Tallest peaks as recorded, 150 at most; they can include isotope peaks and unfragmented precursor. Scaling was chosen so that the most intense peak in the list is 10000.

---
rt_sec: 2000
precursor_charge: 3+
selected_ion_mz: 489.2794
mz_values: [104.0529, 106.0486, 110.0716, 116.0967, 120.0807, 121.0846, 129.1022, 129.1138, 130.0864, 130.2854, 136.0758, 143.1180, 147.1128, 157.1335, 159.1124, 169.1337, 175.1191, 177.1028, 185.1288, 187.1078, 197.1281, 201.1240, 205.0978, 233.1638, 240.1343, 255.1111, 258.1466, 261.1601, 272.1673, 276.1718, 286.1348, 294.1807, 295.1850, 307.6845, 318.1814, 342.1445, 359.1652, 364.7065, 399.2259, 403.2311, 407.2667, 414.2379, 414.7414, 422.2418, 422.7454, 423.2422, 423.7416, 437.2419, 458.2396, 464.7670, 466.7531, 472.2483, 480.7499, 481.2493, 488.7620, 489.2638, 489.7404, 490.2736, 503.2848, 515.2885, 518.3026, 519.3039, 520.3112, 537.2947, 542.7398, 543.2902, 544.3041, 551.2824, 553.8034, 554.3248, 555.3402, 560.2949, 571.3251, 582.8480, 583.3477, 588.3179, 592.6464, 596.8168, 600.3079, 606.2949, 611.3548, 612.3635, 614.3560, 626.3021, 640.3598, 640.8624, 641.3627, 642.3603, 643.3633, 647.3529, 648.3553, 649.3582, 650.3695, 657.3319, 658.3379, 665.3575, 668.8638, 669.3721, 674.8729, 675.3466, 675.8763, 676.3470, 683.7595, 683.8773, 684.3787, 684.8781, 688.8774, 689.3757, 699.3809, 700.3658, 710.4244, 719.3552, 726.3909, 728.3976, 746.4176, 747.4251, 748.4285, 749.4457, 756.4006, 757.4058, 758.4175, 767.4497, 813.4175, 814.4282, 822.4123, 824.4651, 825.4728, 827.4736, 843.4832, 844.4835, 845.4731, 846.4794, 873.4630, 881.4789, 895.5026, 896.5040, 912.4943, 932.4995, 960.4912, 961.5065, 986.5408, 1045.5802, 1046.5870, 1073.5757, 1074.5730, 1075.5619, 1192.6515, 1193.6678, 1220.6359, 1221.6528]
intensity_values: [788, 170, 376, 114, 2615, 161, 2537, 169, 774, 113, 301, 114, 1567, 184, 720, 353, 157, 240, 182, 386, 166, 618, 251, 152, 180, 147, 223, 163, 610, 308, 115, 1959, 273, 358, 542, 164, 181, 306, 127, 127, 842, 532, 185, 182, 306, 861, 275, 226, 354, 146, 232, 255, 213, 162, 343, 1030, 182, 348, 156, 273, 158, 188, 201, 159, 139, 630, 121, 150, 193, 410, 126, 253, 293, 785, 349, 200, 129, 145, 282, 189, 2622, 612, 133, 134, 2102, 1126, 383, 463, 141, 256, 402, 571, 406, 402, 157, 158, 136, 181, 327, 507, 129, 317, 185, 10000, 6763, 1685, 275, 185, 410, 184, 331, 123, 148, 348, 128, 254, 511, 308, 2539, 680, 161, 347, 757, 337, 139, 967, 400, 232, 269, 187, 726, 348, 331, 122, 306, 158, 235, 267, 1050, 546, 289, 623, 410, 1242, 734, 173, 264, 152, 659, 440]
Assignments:
m/z 147.11: y(1) +K
m/z 294.18: y(2) +F
m/z 407.27: y(3) +L
m/z 554.32: y(4) +F
m/z 611.35: y(5) +G
m/z 710.42: y(6) +V
m/z 767.45: y(7) +G
m/z 824.47: y(8) +G
m/z 895.50: y(9) +A
m/z 582.85: y(11)++ +RL
m/z 640.36: y(12)++ +D
m/z 683.88: y(13)++ +S
m/z 187.11: b(2) +VS
m/z 458.24: b(4) +DR
m/z 571.33: b(5) +L
m/z 642.36: b(6) +A
m/z 699.38: b(7) +G
m/z 756.40: b(8) +G
m/z 912.49: b(10) +VG
m/z 129.10: y(1)-H2O
m/z 130.09: y(1)-NH3
m/z 276.17: y(2)-H2O
m/z 674.87: y(13)-H2O++
m/z 159.11: a(2)
m/z 157.13: LA-CO internal
m/z 177.10: GF-CO internal
m/z 185.13: LA internal
m/z 205.10: GF internal
m/z 233.16: FL-CO internal
m/z 261.16: FL internal
m/z 318.18: GFL internal
m/z 359.17: SDR internal
m/z 472.25: SDRL internal
m/z 120.08: imm F
m/z 129.11: imm R
m/z 121.08: imm F isotope
m/z 295.19: y(2) isotope
m/z 583.35: y(11)++ isotope
m/z 612.36: y(5) isotope
m/z 640.86: y(12)++ isotope
m/z 641.36: y(12)++ 2nd isotope
m/z 643.36: b(6) isotope
m/z 684.38: y(13)++ isotope
m/z 684.88: y(13)++ 2nd isotope
m/z 757.41: b(8) isotope
m/z 825.47: y(8) isotope
m/z 896.50: y(9) isotope
Candidate peptides: {"VSDRLAGGVGFLFK": "confident, 99%"}
Molecular formula: C68H108N18O18
Explained intensity: 61%
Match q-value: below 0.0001
From protein: Dihydrolipoyl dehydrogenase (Amuc_1689, B2UM63)
Protein positions: 89-102

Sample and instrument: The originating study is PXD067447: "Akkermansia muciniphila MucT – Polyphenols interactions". Sample origin: Akkermansia muciniphila ATCC BAA-835. The proteins had been digested by trypsin. The fragmentation method was HCD, and the measurements were made on Orbitrap Exploris 480.